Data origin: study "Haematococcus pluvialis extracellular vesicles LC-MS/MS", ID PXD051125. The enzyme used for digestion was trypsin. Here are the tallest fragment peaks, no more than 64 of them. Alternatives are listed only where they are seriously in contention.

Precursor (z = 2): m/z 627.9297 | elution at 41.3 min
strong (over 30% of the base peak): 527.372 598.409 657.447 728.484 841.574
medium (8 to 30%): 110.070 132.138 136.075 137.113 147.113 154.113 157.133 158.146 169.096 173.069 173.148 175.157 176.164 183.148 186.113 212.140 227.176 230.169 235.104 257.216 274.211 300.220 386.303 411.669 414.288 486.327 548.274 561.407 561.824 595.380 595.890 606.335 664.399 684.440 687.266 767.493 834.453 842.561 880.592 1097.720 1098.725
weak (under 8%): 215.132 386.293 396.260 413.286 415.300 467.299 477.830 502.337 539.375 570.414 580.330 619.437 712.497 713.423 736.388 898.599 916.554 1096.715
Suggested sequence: [TMT6plex]-ALLAPALK[TMT6plex]
Confidence: 90%
Mods: a TMT 6/10/11-plex tag on the N-terminus and a TMT 6/10/11-plex tag on K8
Elemental formula: C54[13C]8H109N11[15N]2O13
Precursor error: -2.3 ppm
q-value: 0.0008
Precursor neutral mass: 1253.845 Da
Assigned peaks:
internal-AP 169.10
internal-LL 227.18
cleaved tag 230.17
a2 386.29
b2 414.29
y7 2+ 477.83
b3 527.37
a4 570.41
b4 598.41
y4 657.45
y5 728.48
y6 841.57